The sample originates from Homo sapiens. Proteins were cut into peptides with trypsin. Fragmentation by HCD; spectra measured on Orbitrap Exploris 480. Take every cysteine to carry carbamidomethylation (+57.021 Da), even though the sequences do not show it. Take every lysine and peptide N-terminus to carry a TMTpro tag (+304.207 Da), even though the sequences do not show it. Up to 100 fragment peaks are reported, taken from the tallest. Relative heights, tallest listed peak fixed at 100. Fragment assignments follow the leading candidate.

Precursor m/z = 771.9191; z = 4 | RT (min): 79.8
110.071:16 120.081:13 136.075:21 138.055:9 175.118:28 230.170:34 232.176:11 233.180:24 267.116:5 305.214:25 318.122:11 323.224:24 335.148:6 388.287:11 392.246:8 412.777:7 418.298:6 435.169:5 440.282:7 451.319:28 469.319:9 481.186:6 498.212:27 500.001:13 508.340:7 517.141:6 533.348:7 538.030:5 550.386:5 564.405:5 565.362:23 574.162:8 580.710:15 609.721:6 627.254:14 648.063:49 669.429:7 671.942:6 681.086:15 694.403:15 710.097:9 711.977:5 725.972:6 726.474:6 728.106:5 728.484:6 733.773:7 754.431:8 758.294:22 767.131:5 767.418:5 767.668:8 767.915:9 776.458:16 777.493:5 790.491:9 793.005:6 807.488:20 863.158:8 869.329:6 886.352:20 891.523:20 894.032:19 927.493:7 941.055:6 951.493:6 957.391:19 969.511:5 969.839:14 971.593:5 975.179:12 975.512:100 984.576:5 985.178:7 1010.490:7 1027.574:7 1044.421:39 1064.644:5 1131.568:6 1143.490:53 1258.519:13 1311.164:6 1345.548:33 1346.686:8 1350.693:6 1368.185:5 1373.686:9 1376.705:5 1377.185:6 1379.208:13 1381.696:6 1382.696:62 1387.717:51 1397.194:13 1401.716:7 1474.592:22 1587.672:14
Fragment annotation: 175.12 = y1 +R; 335.15 = y2 +C; 498.21 = y3 +Y; 627.25 = y4 +E; 758.29 = y5 +M; 886.35 = y6 +Q; 957.39 = y7 +A; 1044.42 = y8 +S; 1143.49 = y9 +V; 1258.52 = y10 +D; 1345.55 = y11 +S; 1474.59 = y12 +E; 1587.67 = y13 +L; 1010.49 = y14 2+ +K; 392.25 = b1 +S; 412.78 = b2 2+ +K; 469.32 = b3 2+ +I; 533.35 = b4 2+ +Q; 500.00 = b5 3+ +K; 580.71 = b7 3+ +LE; 609.72 = b8 3+ +S; 971.59 = b9 2+ +D; 648.06 = b9 3+; 681.09 = b10 3+ +V; 1064.64 = b11 2+ +S; 710.10 = b11 3+; 733.77 = b12 3+ +A; 776.46 = b13 3+ +Q; 863.16 = b15 3+ +ME; 318.12 = y2-NH3; 481.19 = y3-NH3; 869.33 = y6-NH3; 435.17 = y6-NH3 2+; 767.42 = prec-H2O 4+; 767.67 = prec-NH3 4+; 136.08 = imm Y; 305.21 = tag ion; 767.92 = prec-NH3 4+ 13C
Best candidate: SKIQKLESDVSAQMEYCR (99%)
Formula: C114[13C]21H225N29[15N]6O41S2; Monoisotopic mass: 3083.6565 Da; Precursor mass error: -3.0 ppm; Intensity explained: 43%; Backbone bonds with an ion: 17 of 17; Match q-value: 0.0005; Source protein: Fibrinogen beta chain (FGB, P02675); Species: Homo sapiens; Neutral mass: 3083.647 Da; Residues the ladder does not order: none